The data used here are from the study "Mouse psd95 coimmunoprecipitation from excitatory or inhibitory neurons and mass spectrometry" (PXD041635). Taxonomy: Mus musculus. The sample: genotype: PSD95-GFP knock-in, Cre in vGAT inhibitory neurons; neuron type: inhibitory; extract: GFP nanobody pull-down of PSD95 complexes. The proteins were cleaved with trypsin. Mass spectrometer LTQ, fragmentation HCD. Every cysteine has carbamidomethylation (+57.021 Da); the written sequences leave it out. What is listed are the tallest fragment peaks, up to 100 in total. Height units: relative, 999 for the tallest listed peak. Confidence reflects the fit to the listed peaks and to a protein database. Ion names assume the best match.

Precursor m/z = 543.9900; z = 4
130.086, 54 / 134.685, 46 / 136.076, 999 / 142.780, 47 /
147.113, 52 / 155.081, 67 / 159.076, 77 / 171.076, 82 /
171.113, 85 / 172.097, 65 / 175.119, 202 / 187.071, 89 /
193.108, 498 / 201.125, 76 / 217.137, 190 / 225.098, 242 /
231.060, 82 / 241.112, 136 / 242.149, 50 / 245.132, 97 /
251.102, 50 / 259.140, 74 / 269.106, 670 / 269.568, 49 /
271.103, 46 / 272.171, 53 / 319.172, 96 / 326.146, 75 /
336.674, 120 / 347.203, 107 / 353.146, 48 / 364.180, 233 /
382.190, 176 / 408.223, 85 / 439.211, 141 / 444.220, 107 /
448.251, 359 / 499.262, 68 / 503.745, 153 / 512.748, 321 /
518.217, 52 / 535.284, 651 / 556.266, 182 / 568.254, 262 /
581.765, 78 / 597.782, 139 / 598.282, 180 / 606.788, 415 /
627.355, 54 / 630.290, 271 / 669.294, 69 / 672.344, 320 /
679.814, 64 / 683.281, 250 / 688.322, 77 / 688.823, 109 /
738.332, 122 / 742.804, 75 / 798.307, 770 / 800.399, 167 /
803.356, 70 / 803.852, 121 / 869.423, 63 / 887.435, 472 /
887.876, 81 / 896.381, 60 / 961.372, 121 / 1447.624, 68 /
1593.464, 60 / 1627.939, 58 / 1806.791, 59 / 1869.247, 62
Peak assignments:
mz,ion
175.119,y1 +R
347.203,y3 +AT
448.251,y4 +T
535.284,y5 +S
672.344,y6 +H
336.674,y6 2+
800.399,y7 +Q
887.435,y8 +S
444.220,y8 2+
512.748,y9 2+ +H
556.266,y10 2+ +S
606.788,y11 2+ +T
688.322,y12 2+ +Y
896.381,y16 2+
269.106,b2 +HM
382.190,b3 +L
439.211,b4 +G
568.254,b5 +E
683.281,b6 +D
798.307,b7 +D
961.372,b8 +Y
259.140,y2-NH3
869.423,y8-H2O
503.745,y9-H2O 2+
597.782,y11-H2O 2+
679.814,y12-NH3 2+
364.180,b3-H2O
241.112,a2
159.076,int GE-CO
171.113,int LG
187.071,int GE
217.137,int ML-CO
225.098,int SH
231.060,int DD
245.132,int ML
326.146,int TSH
136.076,imm Y
598.282,y11-H2O 2+ iso1
688.823,y12 2+ iso1
ID: HMLGEDDYTSHSQHSTATR
Match confidence: confident, 99%
Close rivals: nothing close
Modifications: none
Chemical formula: C88H133N29O34S
Precursor error: +0.9 ppm
Backbone bonds with an ion: 16 of 18
Source protein: Discs large MAGUK scaffold protein 2 (Dlg2, D3YUZ8)
Location: 288-306
Organism: Mus musculus
Precursor neutral mass: 2171.931 Da